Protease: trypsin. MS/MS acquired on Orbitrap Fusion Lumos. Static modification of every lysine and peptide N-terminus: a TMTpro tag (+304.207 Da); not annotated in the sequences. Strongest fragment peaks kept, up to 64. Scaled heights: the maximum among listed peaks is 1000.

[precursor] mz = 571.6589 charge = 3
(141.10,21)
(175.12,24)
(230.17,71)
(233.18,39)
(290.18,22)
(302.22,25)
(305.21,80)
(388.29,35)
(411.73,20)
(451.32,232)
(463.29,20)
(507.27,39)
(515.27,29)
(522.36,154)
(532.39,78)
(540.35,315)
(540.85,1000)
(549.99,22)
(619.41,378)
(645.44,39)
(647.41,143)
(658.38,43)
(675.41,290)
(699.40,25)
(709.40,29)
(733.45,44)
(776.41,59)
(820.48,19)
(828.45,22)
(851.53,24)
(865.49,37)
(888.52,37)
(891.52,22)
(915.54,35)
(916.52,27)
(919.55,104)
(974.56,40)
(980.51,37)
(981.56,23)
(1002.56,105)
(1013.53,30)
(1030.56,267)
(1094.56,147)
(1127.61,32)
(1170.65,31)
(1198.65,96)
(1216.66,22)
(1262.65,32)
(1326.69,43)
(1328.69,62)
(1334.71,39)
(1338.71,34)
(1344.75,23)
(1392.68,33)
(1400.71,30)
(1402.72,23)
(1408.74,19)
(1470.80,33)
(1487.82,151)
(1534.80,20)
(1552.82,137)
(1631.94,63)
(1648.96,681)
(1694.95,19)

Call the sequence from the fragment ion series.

The neutral mass of the precursor (m/z 571.6589, 3+) is 1711.955 Da.

y ladder, read from the C-terminal end, beginning with water plus a proton (19.018):
y1 451.32: +432.30 = K(+304.21)
y2 522.36: +71.04 = A
y3 619.41: +97.05 = P
y4 733.45: +114.04 = N
y5 820.48: +87.03 = S
y6 891.52: +71.04 = A
Step from the last y ion to MH+: 821.44 = a stretch of undetermined residues

The b ions, taken from the N-terminus, build up from a proton (1.007):
b ion 675.41: +674.40 = a stretch of undetermined residues
b ion 980.51: +305.10 = a stretch of undetermined residues
b ion 1094.56: +114.05 = N
b ion 1262.65: +168.09 = maybe A + P; order not shown
Remainder from the last b ion to MH+ minus water: 432.30 = K(+304.21)

From b 675.41, y 891.52 and the neutral mass: 147.04 = M(+15.99)

Combined: [gap 674.40]M(+15.99)ASNPAK. These steps give only the mass of each gap.

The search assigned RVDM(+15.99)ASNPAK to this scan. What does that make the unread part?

674.40 Da is (+304.21)-RVD, whose residues add up to 674.404.
Its calculated mass is 1711.954 Da, and the precursor gives 1711.955.

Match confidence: very strong
Peak labels: 305.21 intact tag; 411.73 b4++; 451.32 y1; 522.36 y2; 532.39 a2; 619.41 y3; 647.41 a3; 658.38 b3-NH3; 675.41 b3; 733.45 y4; 820.48 y5; 891.52 y6; 916.52 b6-CH4SO; 974.56 y7-CH4SO; 980.51 b6; 1030.56 b7-CH4SO; 1094.56 b7; 1127.61 b8-CH4SO; 1198.65 b9-CH4SO; 1262.65 b9